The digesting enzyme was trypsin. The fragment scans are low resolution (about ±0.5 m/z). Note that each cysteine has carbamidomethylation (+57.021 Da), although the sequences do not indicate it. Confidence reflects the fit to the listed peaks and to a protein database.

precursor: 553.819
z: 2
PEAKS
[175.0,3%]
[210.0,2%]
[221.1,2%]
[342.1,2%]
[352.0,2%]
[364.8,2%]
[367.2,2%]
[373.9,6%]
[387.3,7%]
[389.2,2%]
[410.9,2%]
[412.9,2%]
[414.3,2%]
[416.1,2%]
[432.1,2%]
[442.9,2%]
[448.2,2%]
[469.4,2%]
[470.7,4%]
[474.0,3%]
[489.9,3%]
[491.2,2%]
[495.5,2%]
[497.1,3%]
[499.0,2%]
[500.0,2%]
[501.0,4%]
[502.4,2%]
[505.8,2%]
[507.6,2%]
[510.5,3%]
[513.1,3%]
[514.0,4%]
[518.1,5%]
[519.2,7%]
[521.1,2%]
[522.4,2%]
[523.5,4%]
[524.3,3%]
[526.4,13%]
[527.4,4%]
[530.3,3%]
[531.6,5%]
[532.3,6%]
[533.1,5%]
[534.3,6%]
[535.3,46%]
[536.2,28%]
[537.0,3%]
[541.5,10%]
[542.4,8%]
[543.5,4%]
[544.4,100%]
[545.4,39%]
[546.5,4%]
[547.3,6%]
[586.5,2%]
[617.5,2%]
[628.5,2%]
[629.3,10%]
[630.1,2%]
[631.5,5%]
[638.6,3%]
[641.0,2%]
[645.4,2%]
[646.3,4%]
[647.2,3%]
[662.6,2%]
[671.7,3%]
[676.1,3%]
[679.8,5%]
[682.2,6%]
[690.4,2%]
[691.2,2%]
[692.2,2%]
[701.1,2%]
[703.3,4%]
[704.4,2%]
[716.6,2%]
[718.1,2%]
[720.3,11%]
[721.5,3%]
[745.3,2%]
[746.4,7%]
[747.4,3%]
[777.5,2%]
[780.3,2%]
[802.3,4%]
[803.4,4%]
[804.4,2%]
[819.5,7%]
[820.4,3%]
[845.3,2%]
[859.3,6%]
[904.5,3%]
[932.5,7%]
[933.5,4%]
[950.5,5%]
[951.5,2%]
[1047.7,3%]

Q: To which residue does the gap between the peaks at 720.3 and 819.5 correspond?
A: Between the peaks lies a gap of 99.2, matching valine (V), for which the residue mass is 99.1.

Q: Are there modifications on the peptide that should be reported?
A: None.

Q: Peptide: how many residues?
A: 9 residues in total.

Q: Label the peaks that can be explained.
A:
175.0	y(1) +R
387.3	y(3) +VL
950.5	y(8)
720.3	b(6)
819.5	b(7) +V
703.3	b(6)-NH3
544.4	parent-H2O^2
704.4	b(6)-NH3 iso1
721.5	b(6) iso1
820.4	b(7) iso1
951.5	y(8) iso1

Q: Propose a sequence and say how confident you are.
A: RFSVTEVLR [99%]

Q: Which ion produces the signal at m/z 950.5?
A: For m/z 950.5, the assignment is y(8): the last 8 residues (FSVTEVLR), charge 1+.

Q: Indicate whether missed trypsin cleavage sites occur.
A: 1 in total, after R1.

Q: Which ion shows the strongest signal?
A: m/z 544.4 = parent-H2O^2; the whole peptide after loss of water.

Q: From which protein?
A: Small ribosomal subunit protein uS17c (CHLRE_02g118950v5, A8JGS2), residues 94 to 102.